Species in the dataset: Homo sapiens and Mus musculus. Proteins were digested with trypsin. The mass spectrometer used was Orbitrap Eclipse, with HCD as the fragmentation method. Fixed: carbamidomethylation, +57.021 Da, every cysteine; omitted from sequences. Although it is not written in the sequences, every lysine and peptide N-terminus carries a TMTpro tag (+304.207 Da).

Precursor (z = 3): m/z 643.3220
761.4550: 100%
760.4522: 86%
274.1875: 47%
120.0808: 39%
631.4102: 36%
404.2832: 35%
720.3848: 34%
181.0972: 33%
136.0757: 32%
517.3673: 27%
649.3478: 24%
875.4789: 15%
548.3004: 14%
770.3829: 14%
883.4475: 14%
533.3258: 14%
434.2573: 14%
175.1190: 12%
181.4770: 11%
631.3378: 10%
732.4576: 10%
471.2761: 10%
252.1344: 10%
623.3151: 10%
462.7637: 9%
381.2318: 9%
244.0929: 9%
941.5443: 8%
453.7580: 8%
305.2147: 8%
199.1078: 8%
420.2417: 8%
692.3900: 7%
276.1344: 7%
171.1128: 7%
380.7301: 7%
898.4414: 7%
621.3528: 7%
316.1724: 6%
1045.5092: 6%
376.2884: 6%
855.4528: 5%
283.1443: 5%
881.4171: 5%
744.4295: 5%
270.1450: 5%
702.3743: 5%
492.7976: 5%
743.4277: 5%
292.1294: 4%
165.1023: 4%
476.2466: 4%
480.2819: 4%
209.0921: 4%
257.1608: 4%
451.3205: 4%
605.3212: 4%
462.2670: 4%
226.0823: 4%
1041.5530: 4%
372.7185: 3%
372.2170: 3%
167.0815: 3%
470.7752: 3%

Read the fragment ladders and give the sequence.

Precursor m/z 643.3220, charge 3+, neutral mass 1926.944 Da.

y ions read from the C-terminal end; the starting point is water plus a proton (19.018):
y1 175.1190: +156.1012 = R
y2 274.1875: +99.0685 = V
y4 476.2466: +202.0591 = a gap that may be A + M, or D + S (this step gives no order)
y5 623.3151: +147.0685 = F
y6 770.3829: +147.0678 = F
y7 898.4414: +128.0585 = Q
y8 1045.5092: +147.0678 = F
Last y ion to MH+: 882.44 = a gap of unknown composition

Stepping through the b ions from the N-terminus, beginning from a proton (1.007):
b1 434.2573: +433.2500 = E with the terminal +304.21
b2 548.3004: +114.0431 = N
b3 649.3478: +101.0474 = T
b4 720.3848: +71.0370 = A
b5 883.4475: +163.0627 = Y

These steps get as far as ENTAYFQFF(202.0591 Da)VR, leaving the gaps open.

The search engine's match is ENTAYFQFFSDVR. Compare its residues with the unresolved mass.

The gap of 202.0591 is SD, calculated 202.059.
Peptide mass: 1926.944 Da (calculated).

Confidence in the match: secure
Assignments:
- 120.0808: immonium F
- 136.0757: immonium Y
- 175.1190: y1
- 257.1608: y2-17
- 274.1875: y2
- 305.2147: cleaved tag
- 434.2573: b1
- 476.2466: y4
- 548.3004: b2
- 621.3528: a3
- 623.3151: y5
- 631.3378: b3-18
- 649.3478: b3
- 692.3900: a4
- 702.3743: b4-18
- 720.3848: b4
- 770.3829: y6
- 855.4528: a5
- 881.4171: y7-17
- 883.4475: b5
- 898.4414: y7
- 1045.5092: y8